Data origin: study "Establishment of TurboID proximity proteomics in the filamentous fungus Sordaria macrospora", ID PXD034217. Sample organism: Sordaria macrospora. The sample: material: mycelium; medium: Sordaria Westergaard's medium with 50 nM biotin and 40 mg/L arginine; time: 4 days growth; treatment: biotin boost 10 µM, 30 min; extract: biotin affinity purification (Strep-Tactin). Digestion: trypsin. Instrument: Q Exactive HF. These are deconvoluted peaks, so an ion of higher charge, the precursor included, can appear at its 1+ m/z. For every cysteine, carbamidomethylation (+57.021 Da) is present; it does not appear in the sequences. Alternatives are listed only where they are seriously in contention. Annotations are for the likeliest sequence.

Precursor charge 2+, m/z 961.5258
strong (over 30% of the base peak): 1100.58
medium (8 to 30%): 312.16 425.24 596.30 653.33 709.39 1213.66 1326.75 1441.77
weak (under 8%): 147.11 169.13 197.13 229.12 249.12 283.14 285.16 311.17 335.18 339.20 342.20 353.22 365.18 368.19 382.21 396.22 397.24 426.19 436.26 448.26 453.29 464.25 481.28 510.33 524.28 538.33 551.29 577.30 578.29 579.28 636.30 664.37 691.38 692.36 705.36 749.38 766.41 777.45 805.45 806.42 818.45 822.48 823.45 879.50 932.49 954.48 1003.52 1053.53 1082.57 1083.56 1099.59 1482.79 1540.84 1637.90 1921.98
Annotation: {"y1": 147.11, "y3": 335.18, "y4": 448.26, "y5": 577.30, "y6": 705.36, "y7": 818.45, "y8": 932.49, "y9": 1003.52, "y10": 1100.58, "y11": 1213.66, "y12": 1326.75, "y13": 1441.77, "y14": 1540.84, "y15": 1637.90, "b3": 285.16, "b4": 382.21, "b5": 481.28, "b6": 596.30, "b7": 709.39, "b8": 822.48, "y10-H2O": 1082.57, "y10-NH3": 1083.56, "b4-NH3": 365.18, "b5-NH3": 464.25, "b6-H2O": 578.29, "b6-NH3": 579.28, "b7-H2O": 691.38, "b7-NH3": 692.36, "b8-NH3": 805.45, "internal-PV-CO": 169.13, "internal-PV": 197.13, "internal-DL": 229.12, "internal-PAN": 283.14, "internal-NPV": 311.17, "internal-PVD": 312.16, "internal-DLL": 342.20, "internal-PVDL": 425.24, "internal-PANLQ": 524.28, "internal-PVDLL": 538.33, "internal-PANLQE": 653.33}
Proposed sequence: LGNPVDLLPANLQEIGMK 99%
Mods: none | Formula: C85H144N22O26S | Explained intensity: 82% | Backbone bonds with an ion: 14 of 17 | Source protein: S-adenosyl-L-methionine-dependent methyltransferase (SMACR_06301, A0A8S8Z9E5) | Protein positions: 276-293 | Order taken from the database: L1-N3, G16-M17